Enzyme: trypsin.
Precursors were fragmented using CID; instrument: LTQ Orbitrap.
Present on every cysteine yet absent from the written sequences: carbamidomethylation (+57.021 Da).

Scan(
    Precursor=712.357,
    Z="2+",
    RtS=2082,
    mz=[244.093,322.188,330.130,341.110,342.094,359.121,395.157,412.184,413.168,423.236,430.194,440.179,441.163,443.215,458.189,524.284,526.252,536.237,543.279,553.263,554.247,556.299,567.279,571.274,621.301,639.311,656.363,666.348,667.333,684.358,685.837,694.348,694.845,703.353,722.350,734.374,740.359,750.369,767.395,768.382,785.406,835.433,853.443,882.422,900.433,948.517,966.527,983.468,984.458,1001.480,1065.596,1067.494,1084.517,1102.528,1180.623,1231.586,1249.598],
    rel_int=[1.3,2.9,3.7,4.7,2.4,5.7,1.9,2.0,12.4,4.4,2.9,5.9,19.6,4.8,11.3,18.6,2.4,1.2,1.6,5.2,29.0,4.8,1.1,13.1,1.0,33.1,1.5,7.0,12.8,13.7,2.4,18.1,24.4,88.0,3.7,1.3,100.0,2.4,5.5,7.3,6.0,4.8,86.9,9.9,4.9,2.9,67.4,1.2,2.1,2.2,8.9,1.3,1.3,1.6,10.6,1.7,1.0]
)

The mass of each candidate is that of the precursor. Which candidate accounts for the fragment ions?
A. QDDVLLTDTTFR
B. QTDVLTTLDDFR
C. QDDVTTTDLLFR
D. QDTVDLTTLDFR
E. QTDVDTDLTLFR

Candidate A.

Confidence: very high, 99%
Fragment assignments:
244.09,b2+
322.19,y2+
330.13,internal DDV
341.11,b3-H2O+
342.09,b3-NH3+
359.12,b3+
423.24,y3+
430.19,a4+
440.18,b4-H2O+
441.16,b4-NH3+
443.22,internal DDVL
458.19,b4+
524.28,y4+
543.28,a5+
553.26,b5-H2O+
554.25,b5-NH3+
571.27,b5+
621.30,y5-H2O+
639.31,y5+
656.36,a6+
666.35,b6-H2O+
667.33,b6-NH3+
684.36,b6+
703.35,precursor-H2O++
722.35,y6-H2O+
740.36,y6+
767.40,b7-H2O+
768.38,b7-NH3+
785.41,b7+
835.43,y7-H2O+
853.44,y7+
882.42,b8-H2O+
900.43,b8+
948.52,y8-H2O+
966.53,y8+
983.47,b9-H2O+
984.46,b9-NH3+
1001.48,b9+
1065.60,y9+
1084.52,b10-H2O+
1102.53,b10+
1180.62,y10+
1231.59,b11-H2O+
1249.60,b11+